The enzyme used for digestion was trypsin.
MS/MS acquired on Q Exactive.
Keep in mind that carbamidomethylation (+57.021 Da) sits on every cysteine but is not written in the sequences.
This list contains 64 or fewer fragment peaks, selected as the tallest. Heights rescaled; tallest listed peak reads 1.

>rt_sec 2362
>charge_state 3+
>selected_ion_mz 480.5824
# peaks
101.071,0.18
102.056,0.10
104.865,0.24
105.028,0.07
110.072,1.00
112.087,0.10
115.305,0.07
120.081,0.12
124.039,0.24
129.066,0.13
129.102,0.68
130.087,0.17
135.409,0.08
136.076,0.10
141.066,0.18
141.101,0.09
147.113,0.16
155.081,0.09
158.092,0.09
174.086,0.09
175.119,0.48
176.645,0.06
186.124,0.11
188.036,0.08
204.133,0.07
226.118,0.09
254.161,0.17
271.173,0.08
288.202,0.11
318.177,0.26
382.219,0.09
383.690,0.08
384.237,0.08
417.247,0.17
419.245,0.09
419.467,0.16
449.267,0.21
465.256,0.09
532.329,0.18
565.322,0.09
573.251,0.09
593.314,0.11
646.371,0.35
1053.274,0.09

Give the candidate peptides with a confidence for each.
RPQM[+15.9949]QHNLMLR
Posterior probability: 99%

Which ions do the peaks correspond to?
101.071: imm(Q); 110.072: imm(H); 112.087: imm(R-17); 158.092: y1-17; 175.119: y1; 254.161: b2; 271.173: y2-17; 288.202: y2; 382.219: b3; 419.245: y3; 465.256: b4-64; 532.329: y4; 593.314: b5-64; 646.371: y5

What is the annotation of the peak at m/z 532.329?
For m/z 532.329, the assignment is y4: the last 4 residues (LMLR), charge 1+.

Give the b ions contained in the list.
b2 and b3.